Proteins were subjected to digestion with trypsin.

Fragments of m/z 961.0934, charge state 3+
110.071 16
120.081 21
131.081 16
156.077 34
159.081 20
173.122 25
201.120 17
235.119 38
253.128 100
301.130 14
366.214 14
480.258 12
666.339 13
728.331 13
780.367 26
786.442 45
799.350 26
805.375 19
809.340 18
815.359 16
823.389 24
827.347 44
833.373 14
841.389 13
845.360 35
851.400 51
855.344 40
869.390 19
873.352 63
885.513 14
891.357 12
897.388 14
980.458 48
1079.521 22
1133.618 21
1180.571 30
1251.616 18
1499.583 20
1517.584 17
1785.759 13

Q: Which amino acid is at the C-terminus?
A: Residue: histidine (H).

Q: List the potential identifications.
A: GTSDDTFYDHYSQLATVEANWNLPH
Est. probability: 99%
Runners-up: none close

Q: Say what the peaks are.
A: 253.13 = y2; 851.40 = y7; 980.46 = y8; 235.12 = y2-H2O; 156.08 = y1; 1180.57 = y10; 780.37 = y6; 1079.52 = y9; 120.08 = immonium F; 1499.58 = b13-H2O; 1251.62 = y11; 1517.58 = b13; 110.07 = immonium H; 131.08 = a2; 366.21 = y3; 301.13 = int HY; 666.34 = y5; 1785.76 = b16-NH3; 480.26 = y4